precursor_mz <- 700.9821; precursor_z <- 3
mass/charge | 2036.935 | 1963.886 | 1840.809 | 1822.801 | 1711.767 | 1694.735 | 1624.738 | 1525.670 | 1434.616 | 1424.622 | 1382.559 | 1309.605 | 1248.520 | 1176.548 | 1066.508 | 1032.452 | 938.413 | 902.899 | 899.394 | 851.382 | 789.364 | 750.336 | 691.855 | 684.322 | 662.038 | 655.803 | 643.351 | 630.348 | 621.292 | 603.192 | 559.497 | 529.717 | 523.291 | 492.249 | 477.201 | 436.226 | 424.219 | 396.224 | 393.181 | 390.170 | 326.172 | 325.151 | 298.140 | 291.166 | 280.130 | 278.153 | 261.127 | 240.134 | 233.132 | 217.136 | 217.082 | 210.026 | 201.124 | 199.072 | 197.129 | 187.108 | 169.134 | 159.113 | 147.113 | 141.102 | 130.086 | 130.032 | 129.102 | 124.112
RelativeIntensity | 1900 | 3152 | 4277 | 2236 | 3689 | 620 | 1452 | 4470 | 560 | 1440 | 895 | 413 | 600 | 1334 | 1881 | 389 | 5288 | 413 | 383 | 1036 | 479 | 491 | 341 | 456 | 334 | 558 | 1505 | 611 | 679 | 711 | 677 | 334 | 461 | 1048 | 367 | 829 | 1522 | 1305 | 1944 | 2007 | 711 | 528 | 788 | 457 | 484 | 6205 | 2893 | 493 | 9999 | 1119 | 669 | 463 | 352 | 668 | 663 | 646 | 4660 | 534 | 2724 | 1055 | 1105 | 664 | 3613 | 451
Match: M(+15.99)IESVTDN(+0.98)QKSTEEVDMK (confidence 80%); or M(+15.99)IESVTDNQ(+0.98)KSTEEVDMK (confidence 15%)
Taxon: Homo sapiens
Neutral mass: 2099.924 Da
Ion assignments, taking the likeliest candidate:
m/z 129.10: y(1)-H2O
m/z 130.09: y(1)-NH3
m/z 147.11: y(1)
m/z 159.11: int. SV-CO
m/z 187.11: int. SV
m/z 197.13: b(2)-CH4SO
m/z 199.07: int. ES-H2O
m/z 201.12: int. VT
m/z 217.08: int. ES
m/z 233.13: a(2)
m/z 261.13: b(2)
m/z 278.15: y(2)
m/z 326.17: b(3)-CH4SO
m/z 390.17: b(3)
m/z 393.18: y(3)
m/z 477.20: b(4)
m/z 492.25: y(4)
m/z 621.29: y(5)
m/z 750.34: y(6)
m/z 851.38: y(7)
m/z 938.41: y(8)
m/z 1066.51: y(9)
m/z 1176.55: y(10)-H2O
m/z 1309.61: y(11)
m/z 1424.62: y(12)
m/z 1525.67: y(13)
m/z 1624.74: y(14)
m/z 1694.74: y(15)-NH3
m/z 1711.77: y(15)
m/z 1822.80: y(16)-H2O
m/z 1840.81: y(16)

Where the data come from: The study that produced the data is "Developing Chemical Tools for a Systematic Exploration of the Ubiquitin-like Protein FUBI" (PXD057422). The sample was taken from Homo sapiens. The sample: strain: HEK293T; material: cell lysate pulldown; extract: neutravidin affinity pulldown. Digest: trypsin. Acquisition instrument: Orbitrap Exploris 480. Note that fragments of known charge are reported as if singly charged.